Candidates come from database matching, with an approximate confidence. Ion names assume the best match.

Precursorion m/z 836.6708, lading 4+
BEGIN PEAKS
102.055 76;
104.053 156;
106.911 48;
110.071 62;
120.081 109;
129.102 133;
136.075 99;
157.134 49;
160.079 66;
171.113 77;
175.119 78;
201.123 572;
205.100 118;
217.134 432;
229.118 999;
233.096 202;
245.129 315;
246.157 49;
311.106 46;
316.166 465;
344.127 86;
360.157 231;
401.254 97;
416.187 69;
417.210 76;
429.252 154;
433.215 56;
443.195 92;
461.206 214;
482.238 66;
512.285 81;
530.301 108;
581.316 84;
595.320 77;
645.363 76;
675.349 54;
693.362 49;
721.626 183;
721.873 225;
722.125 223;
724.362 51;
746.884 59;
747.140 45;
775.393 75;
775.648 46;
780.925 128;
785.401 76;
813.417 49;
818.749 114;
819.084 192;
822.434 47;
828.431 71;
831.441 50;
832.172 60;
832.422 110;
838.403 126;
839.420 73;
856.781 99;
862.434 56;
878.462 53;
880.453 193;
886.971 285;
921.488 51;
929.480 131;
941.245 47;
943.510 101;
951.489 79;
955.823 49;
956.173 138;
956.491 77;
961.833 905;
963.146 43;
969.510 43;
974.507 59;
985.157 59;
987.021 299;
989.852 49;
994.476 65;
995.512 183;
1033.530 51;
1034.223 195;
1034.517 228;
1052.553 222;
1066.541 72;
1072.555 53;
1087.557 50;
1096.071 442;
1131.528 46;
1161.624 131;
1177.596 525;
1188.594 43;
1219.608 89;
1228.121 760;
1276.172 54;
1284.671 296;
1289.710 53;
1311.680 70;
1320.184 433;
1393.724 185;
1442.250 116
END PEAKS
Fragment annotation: 175.119 -> y(1), 482.238 -> y(4), 595.320 -> y(5), 724.362 -> y(6), 838.403 -> y(7), 951.489 -> y(8), 1161.624 -> y(10), 581.316 -> y(10)^2+, 1289.710 -> y(11), 645.363 -> y(11)^2+, 780.925 -> y(13)^2+, 886.971 -> y(15)^2+, 943.510 -> y(16)^2+, 987.021 -> y(17)^2+, 1052.553 -> y(18)^2+, 1096.071 -> y(19)^2+, 1177.596 -> y(20)^2+, 785.401 -> y(20)^3+, 1228.121 -> y(21)^2+, 819.084 -> y(21)^3+, 1284.671 -> y(22)^2+, 856.781 -> y(22)^3+, 1320.184 -> y(23)^2+, 880.453 -> y(23)^3+, 1393.724 -> y(24)^2+, 929.480 -> y(24)^3+, 1442.250 -> y(25)^2+, 961.833 -> y(25)^3+, 995.512 -> y(26)^3+, 746.884 -> y(26)^4+, 229.118 -> b(2), 360.157 -> b(3), 461.206 -> b(4), 878.462 -> y(15)-NH3^2+, 1087.557 -> y(19)-NH3^2+, 1219.608 -> y(21)-NH3^2+, 1311.680 -> y(23)-NH3^2+, 443.195 -> b(4)-H2O, 1188.594 -> b(21)-NH3^2+, 201.123 -> a(2), 433.215 -> a(4), 832.172 -> precursor-H2O^4+, 832.422 -> precursor-NH3^4+, 205.100 -> MT-CO internal, 217.134 -> PF-CO internal, 233.096 -> MT internal, 245.129 -> PF internal, 316.166 -> PFA internal, 429.252 -> PFAL internal, 530.301 -> PFALT internal, 693.362 -> PFALTY internal, 102.055 -> imm. E, 104.053 -> imm. M, 120.081 -> imm. F, 136.075 -> imm. Y, 747.140 -> y(26)^4+ isotope
Candidate sequences: {"VEMTPFALTYSMSLPDRDKPLLNELSGYR": "firm"}
PTMs: none; Molecular formula: C149H235N37O46S2; Theoretical neutral mass: 3342.6628 Da; Precursor error: -2.6 ppm; Matched intensity: 76%; Bonds covered: 22 of 28; Precursor neutral mass: 3342.654 Da

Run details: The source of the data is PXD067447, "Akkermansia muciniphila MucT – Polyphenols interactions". Organism of origin: Akkermansia muciniphila ATCC BAA-835. Sample conditions: strain: MucT (ATCC BAA-835); material: cells; medium: basal medium; treatment: vehicle control; time: 12 h. Digestion was done with trypsin. Instrument: Orbitrap Exploris 480, HCD.